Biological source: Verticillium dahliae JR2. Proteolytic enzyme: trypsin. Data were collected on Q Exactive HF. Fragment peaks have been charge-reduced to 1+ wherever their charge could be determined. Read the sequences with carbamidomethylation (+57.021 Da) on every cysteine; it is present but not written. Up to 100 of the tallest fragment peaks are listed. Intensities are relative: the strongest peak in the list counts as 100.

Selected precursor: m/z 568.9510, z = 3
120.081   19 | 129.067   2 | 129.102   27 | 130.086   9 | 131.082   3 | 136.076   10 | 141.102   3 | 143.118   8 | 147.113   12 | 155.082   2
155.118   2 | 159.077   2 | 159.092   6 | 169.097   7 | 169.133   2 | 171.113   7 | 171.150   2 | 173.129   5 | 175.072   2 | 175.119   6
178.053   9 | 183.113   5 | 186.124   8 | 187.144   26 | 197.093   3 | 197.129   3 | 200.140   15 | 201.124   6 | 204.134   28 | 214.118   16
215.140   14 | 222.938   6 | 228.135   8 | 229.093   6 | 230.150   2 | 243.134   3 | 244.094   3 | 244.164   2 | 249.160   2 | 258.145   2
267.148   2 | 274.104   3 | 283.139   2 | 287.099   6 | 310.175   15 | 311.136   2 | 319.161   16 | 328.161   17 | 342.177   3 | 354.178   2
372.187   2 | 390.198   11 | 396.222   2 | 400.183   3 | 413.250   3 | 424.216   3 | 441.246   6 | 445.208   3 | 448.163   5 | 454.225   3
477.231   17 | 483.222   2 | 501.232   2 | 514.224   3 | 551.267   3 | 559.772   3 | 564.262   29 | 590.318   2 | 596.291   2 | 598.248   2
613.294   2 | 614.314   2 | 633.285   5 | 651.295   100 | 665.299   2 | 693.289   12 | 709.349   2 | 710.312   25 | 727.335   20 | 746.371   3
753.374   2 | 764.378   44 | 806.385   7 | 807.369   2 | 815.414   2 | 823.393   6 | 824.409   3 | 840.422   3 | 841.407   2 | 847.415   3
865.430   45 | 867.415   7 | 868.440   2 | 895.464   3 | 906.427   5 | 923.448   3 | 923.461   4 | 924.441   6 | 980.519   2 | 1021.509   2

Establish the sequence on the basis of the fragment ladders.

Precursor at m/z 568.9510 and 3+, hence neutral mass 1703.831 Da.

y series read C-terminus first; origin at water plus a proton (19.018):
y1 147.113: +128.095 = K
y2 204.134: +57.021 = G
y3 319.161: +115.027 = D
y4 390.198: +71.037 = A
y5 477.231: +87.033 = S
y6 564.262: +87.031 = S
y7 651.295: +87.033 = S
y8 764.378: +113.083 = L/I
y9 865.430: +101.052 = T
Whole peptide (MH+) minus the last y ion: 839.41 = a gap that this step does not resolve

Starting from a proton (1.007), the b series reads from the N-terminus:
b2 214.118: +213.111 = a gap that fits G + R, or N + V (order open)
b3 328.161: +114.043 = N
b4 441.246: +113.085 = L/I
b6 613.294: +172.048 = a gap that fits D + G (order open)
b7 727.335: +114.041 = N
b8 840.422: +113.087 = L/I

What the steps support is [213.111 Da]NL[172.048 Da]NLTLSSSADGK; they leave the rest open. L stands for leucine or isoleucine, which have the same mass.

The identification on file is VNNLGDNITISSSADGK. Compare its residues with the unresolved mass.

VN accounts for the 213.111 gap (calc. 213.111).
GD accounts for the 172.048 gap (calc. 172.048).
Total: 1703.833 Da calculated, 1703.831 Da from the precursor.

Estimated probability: 0.99
Explained peaks: 129.102 is y1-H2O, 130.086 is y1-NH3, 131.082 is internal SA-CO, 143.118 is internal LG-CO, 147.113 is y1, 159.077 is internal SA, 171.113 is internal LG, 173.129 is internal IS-CO, 175.072 is internal SS, 183.113 is internal IS-H2O, 186.124 is a2, 187.144 is internal IT-CO, 197.093 is b2-NH3, 197.129 is internal IT-H2O, 200.140 is internal NL-CO, 201.124 is internal IS, 204.134 is y2, 214.118 is b2, 215.140 is internal IT, 228.135 is internal NL, 229.093 is internal NN, 244.094 is internal ADG, 274.104 is internal SAD, 287.099 is internal GDN, 311.136 is b3-NH3, 319.161 is y3, 328.161 is b3, 342.177 is internal NNL, 372.187 is y4-H2O, 390.198 is y4, 400.183 is internal NLGD, 413.250 is a4, 424.216 is b4-NH3, 441.246 is b4, 477.231 is y5, 564.262 is y6, 613.294 is b6, 633.285 is y7-H2O, 651.295 is y7, 710.312 is b7-NH3, 727.335 is b7, 746.371 is y15++, 764.378 is y8, 823.393 is b8-NH3, 840.422 is b8, 847.415 is y9-H2O, 865.430 is y9, 923.461 is b9-H2O, 924.441 is b9-NH3